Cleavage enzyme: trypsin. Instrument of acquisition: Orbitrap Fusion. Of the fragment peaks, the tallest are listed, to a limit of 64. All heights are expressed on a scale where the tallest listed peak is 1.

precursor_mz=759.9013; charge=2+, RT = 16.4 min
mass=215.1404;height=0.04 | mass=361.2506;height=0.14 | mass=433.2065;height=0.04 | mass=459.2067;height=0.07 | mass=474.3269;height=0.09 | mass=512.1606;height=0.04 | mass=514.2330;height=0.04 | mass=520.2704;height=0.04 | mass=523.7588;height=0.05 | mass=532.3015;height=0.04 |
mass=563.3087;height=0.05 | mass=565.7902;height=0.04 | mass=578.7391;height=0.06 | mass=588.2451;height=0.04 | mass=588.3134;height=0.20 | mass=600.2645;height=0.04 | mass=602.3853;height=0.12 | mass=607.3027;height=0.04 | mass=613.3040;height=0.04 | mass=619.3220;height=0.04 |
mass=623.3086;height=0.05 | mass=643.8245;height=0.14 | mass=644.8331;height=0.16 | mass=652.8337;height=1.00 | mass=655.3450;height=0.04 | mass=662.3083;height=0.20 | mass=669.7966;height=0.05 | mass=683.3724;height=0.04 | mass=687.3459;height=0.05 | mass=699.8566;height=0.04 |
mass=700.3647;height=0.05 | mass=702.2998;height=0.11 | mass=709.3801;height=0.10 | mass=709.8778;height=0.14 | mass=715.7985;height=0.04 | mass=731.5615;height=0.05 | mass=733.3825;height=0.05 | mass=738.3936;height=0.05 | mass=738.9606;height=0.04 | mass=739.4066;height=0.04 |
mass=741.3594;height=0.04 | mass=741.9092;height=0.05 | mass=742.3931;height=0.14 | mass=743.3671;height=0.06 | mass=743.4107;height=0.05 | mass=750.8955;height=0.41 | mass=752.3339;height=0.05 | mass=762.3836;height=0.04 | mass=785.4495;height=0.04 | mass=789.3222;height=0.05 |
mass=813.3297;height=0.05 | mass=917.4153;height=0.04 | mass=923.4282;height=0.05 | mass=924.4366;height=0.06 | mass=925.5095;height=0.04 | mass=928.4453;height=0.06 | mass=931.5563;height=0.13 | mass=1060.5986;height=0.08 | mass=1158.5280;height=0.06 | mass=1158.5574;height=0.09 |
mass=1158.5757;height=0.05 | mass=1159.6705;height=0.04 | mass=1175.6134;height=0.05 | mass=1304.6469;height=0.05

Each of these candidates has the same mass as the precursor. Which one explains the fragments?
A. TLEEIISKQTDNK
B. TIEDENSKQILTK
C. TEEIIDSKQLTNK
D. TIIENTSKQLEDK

TIEDENSKQILTK (B).

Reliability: 99%
Annotated peaks:
652.83	y11++
750.90	precursor-H2O++
588.31	y10++
361.25	y3+
643.82	y11-H2O++
709.88	y12++ 13C
931.56	y8+
602.39	y5+
702.30	b6+
709.38	y12++
474.33	y4+
1158.56	b10+
1060.60	y9+
459.21	b4+
700.36	y12-H2O++
1175.61	y10+
1304.65	y11+
789.32	b7+
514.23	b9-H2O++
215.14	b2+
917.42	b8+
588.25	b5+